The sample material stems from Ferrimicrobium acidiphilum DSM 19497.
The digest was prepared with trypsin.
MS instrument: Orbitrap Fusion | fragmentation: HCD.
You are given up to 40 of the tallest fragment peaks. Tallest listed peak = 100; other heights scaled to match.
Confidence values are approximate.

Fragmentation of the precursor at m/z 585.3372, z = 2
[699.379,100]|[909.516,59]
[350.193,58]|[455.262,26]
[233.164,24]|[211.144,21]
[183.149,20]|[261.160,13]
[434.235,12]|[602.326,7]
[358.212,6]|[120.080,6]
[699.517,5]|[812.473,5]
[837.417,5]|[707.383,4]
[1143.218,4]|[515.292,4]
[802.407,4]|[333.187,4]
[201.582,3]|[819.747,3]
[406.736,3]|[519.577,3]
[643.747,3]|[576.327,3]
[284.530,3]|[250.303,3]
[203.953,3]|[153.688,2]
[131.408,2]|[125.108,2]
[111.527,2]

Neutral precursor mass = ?
Neutral mass = 2 × (m/z − 1.00728) = 1168.660 Da.

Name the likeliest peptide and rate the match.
{"FLPLPSGVPSR": 0.99}

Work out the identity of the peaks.
699.379  y7
909.516  y9
350.193  y7^2
455.262  y9^2
233.164  a2
211.144  LP internal
183.149  LP-CO internal
261.160  b2
602.326  y6
358.212  b3
120.080  immonium F
515.292  y5
406.736  y8^2
576.327  p-H2O^2